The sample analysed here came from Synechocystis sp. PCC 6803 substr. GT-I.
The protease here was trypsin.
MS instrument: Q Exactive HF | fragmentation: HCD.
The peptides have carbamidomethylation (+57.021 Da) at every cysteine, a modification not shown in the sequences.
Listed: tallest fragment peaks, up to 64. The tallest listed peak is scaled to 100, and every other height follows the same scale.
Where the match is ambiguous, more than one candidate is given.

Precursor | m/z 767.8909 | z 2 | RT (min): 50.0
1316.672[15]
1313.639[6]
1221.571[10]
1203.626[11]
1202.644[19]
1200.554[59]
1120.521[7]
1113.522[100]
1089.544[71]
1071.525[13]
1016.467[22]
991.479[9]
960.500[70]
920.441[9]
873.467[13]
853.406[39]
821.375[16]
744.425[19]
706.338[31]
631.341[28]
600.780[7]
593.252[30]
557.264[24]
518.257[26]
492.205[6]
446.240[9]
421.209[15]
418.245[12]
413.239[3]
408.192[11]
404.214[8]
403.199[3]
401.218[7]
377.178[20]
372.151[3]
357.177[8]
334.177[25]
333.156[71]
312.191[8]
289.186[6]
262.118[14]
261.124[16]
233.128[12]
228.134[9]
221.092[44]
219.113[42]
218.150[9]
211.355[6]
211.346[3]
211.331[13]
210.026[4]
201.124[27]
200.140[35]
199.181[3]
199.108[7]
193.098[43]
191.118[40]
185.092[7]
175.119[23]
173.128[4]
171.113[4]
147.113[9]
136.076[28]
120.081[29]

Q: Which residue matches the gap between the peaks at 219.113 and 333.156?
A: They sit 114.043 apart, and that matches asparagine (N) (residue mass 114.043).

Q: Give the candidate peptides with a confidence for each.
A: {"AFNIESEIINN[+0.9840]AAK": "probable"}

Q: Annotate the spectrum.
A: y1 (147.113); y2 (218.150); y3 (289.186); y4 (404.214); y5 (518.257); y6 (631.341); y7 (744.425); y8 (873.467); y9 (960.500); y10 (1089.544); y12 (1316.672); b2 (219.113); b3 (333.156); b4 (446.240); y2-18 (200.140); y2-17 (201.124); y10-18 (1071.525); a2 (191.118); a4 (418.245); int. NI (228.134); int. FN (262.118); int. NIE (357.177); int. NN[+0.9840]AA (372.151); immonium F (120.081)